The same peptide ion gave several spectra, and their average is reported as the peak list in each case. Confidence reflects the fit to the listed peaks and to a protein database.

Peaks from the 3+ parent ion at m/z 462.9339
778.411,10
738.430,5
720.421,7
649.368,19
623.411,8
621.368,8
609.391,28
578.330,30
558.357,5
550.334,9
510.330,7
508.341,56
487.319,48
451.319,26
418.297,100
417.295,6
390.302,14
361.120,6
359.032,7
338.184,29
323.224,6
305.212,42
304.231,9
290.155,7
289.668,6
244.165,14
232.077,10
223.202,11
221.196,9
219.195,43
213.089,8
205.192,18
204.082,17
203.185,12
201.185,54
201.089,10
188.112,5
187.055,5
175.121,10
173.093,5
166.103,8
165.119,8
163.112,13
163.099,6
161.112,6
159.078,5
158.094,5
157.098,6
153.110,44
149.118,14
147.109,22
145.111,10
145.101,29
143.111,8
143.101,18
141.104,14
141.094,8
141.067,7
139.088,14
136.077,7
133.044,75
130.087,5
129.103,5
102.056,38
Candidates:
* (itraq8)-IC(cam)AETGK(itraq8) (confidence 99%)
Modifications: an iTRAQ 8-plex tag on the N-terminus, carbamidomethylation on C2 and an iTRAQ 8-plex tag on K7 | Molecular formula: C45[13C]14H103N15[15N]2O18S | Monoisotopic mass: 1385.7798 Da | Backbone bonds with an ion: 6 of 6 | Protein match: Aspartate ammonia-lyase (aspA, P0AC38) | Residues: 430-436 | Organism: Escherichia coli
Assigned peaks: 451.32 -> y1, 508.34 -> y2, 609.39 -> y3, 738.43 -> y4, 418.30 -> b1, 578.33 -> b2, 649.37 -> b3, 778.41 -> b4, 720.42 -> y4-18, 390.30 -> a1, 550.33 -> a2, 621.37 -> a3, 361.12 -> C(cam)AE internal, 102.06 -> immonium E, 133.04 -> immonium C(cam), 305.21 -> whole tag

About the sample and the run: Sampled organism(s): Escherichia coli. Fragmentation technique: HCD.